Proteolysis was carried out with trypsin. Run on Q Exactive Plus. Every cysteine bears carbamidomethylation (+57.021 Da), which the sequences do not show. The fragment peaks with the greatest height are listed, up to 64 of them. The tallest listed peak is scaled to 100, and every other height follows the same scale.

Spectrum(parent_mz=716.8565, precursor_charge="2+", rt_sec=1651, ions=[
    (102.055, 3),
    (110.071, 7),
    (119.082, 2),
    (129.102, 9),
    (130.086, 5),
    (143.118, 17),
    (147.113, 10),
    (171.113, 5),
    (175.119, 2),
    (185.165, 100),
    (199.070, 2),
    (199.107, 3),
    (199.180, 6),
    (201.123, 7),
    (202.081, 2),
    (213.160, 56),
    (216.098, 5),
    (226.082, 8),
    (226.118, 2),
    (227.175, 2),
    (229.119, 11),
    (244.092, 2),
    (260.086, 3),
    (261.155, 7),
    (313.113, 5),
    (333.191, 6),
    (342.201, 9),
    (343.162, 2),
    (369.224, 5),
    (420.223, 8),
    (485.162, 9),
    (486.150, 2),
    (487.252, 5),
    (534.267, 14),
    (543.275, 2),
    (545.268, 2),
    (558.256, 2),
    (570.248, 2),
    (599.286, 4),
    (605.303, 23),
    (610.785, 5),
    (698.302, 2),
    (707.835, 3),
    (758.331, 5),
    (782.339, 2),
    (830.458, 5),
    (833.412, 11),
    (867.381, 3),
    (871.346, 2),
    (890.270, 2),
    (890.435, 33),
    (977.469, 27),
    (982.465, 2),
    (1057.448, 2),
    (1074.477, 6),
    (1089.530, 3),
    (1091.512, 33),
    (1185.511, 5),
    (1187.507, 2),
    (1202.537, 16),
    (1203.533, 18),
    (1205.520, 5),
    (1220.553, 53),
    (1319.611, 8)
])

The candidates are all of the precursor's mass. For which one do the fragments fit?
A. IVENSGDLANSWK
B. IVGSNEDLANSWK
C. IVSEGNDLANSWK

Result: A, IVENSGDLANSWK. The counts of b and y ions that match are 15 for A, 10 for B and 10 for C.

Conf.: confident, 99%
Assignments: 102.055 = E immonium; 129.102 = y1-H2O; 130.086 = y1-NH3; 147.113 = y1; 185.165 = a2; 201.123 = int. VE-CO; 202.081 = int. NS; 213.160 = b2; 216.098 = int. EN-CO; 226.082 = int. EN-H2O; 229.119 = int. VE; 244.092 = int. EN; 260.086 = int. SGD; 333.191 = y2; 342.201 = b3; 343.162 = int. VEN; 420.223 = y3; 534.267 = y4; 543.275 = b5; 605.303 = y5; 610.785 = y11²⁺; 698.302 = b7-NH3; 833.412 = y7; 890.435 = y8; 977.469 = y9; 1074.477 = y10-NH3; 1091.512 = y10; 1202.537 = y11-H2O; 1203.533 = y11-NH3; 1220.553 = y11; 1319.611 = y12